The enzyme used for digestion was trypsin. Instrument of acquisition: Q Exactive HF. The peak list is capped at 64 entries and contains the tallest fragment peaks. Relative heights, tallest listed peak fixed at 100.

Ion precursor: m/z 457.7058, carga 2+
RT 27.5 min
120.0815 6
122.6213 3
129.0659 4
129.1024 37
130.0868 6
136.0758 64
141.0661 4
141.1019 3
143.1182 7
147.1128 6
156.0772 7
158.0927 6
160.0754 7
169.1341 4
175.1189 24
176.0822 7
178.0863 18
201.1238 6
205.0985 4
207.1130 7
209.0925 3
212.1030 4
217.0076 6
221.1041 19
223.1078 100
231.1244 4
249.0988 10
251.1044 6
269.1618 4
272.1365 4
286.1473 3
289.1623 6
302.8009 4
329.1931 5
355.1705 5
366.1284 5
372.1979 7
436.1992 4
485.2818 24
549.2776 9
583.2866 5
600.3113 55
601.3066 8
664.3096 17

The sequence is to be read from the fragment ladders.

For the precursor at m/z 457.7058 in charge state 2+, the neutral mass is 913.397 Da.

y ladder, starting at 19.018 for water plus a proton, read from the C-terminus:
y1 175.1189: +156.1011 = R
y2 289.1623: +114.0434 = N
y3 436.1992: +147.0369 = M(+15.99)
y4 549.2776: +113.0784 = L/I
y5 664.3096: +115.0320 = D
Remaining mass between the last y ion and MH+: 250.09 = possibly C + F, or S + Y (order not shown)

b ladder as read from the N-terminus, with a proton (1.007) as the base:
b2 251.1044: +250.0971 = possibly C + F, or S + Y (order not shown)
b3 366.1284: +115.0240 = D

So far the sequence reads [250.0971]DLM[Oxidation]NR, with masses in place of the unread parts. Each L may be isoleucine.

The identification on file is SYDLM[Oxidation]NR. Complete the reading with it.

Gap 250.0971 -> SY (250.095)
The peptide's calculated mass is 913.396 Da.

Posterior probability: 0.99
Explained peaks:
imm(Y): 136.0758
y1-NH3: 158.0927
y1: 175.1189
a2: 223.1078
b2: 251.1044
y2-NH3: 272.1365
y2: 289.1623
b3: 366.1284
y3-CH4SO: 372.1979
y3: 436.1992
y4-CH4SO: 485.2818
y4: 549.2776
y5-CH4SO: 600.3113
y5: 664.3096